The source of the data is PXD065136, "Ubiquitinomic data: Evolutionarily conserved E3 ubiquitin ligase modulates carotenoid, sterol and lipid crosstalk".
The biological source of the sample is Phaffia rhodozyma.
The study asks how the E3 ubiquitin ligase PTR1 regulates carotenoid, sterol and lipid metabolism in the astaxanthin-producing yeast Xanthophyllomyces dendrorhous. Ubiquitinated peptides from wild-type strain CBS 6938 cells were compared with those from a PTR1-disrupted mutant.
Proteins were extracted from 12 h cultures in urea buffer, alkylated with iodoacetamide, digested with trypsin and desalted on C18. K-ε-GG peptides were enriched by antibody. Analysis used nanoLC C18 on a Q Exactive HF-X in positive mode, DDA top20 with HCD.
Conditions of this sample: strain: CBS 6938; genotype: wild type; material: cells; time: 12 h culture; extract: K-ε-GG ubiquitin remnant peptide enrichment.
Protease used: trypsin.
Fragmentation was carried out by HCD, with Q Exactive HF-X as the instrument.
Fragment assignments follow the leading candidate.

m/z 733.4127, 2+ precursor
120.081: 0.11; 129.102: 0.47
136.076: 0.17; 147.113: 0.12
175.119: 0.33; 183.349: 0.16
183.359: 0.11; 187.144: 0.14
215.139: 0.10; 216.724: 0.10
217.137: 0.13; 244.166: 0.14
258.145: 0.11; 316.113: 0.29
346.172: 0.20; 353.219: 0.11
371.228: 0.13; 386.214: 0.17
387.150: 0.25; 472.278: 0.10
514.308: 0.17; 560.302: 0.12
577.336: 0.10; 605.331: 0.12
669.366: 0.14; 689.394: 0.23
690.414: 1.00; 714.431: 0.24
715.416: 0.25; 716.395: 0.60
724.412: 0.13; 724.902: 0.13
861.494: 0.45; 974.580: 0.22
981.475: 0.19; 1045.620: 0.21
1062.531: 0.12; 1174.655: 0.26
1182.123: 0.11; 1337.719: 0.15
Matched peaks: 175.119 = y1 +R, 386.214 = y3 +PN, 514.308 = y4 +K, 714.431 = y6 +TV, 861.494 = y7 +F, 974.580 = y8 +L, 1045.620 = y9 +A, 1174.655 = y10 +E, 1337.719 = y11 +Y, 669.366 = y11^2+, 605.331 = b5, 577.336 = a5, 724.412 = prec-H2O^2+, 724.902 = prec-NH3^2+, 120.081 = F immonium, 136.076 = Y immonium
Top candidate: KYEALFTVKPNR
Probability: 99%
Other possibilities: none
PTMs: none; Molecular formula: C68H108N18O18; Share of listed intensity explained: 37%; Backbone bonds with an ion: 9 of 11; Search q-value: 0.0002; Protein match: Phosphotransferase (A0A0F7SS58); Organism: Phaffia rhodozyma; Measured neutral mass: 1464.811 Da